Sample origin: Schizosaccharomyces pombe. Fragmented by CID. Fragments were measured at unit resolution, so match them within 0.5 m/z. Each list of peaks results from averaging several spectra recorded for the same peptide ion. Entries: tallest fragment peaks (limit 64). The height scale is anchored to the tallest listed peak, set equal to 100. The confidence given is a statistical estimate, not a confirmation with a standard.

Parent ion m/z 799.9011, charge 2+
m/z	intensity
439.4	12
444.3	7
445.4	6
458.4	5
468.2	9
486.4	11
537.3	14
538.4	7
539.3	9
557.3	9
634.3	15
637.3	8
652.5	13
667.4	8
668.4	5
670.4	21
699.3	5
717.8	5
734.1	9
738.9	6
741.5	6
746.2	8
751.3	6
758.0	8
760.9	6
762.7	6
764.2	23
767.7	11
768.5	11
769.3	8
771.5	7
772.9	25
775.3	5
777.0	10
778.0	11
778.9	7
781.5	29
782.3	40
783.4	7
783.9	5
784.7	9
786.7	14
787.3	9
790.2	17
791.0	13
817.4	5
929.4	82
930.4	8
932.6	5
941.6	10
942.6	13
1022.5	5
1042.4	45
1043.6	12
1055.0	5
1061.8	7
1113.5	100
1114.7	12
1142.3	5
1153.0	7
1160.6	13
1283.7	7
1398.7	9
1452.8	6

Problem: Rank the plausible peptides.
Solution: VTDGIAIFDEVYEK (confidence 99%)

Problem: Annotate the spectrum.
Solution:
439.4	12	y3
444.3	7	none
445.4	6	none
458.4	5	a5
468.2	9	b5-H2O
486.4	11	b5
537.3	14	none
538.4	7	none
539.3	9	b6-H2O
557.3	9	b6
634.3	15	none
637.3	8	none
652.5	13	none
667.4	8	y5
668.4	5	none
670.4	21	b7
699.3	5	none
717.8	5	none
734.1	9	none
738.9	6	none
741.5	6	none
746.2	8	none
751.3	6	none
758.0	8	none
760.9	6	none
762.7	6	none
764.2	23	none
767.7	11	none
768.5	11	none
769.3	8	none
771.5	7	none
772.9	25	none
775.3	5	none
777.0	10	none
778.0	11	none
778.9	7	none
781.5	29	none
782.3	40	y6
783.4	7	y6 13C
783.9	5	none
784.7	9	none
786.7	14	none
787.3	9	none
790.2	17	none
791.0	13	none
817.4	5	b8
929.4	82	y7
930.4	8	y7 13C
932.6	5	b9
941.6	10	none
942.6	13	none
1022.5	5	none
1042.4	45	y8
1043.6	12	y8 13C
1055.0	5	none
1061.8	7	none
1113.5	100	y9
1114.7	12	y9 13C
1142.3	5	none
1153.0	7	none
1160.6	13	b11
1283.7	7	y11
1398.7	9	y12
1452.8	6	b13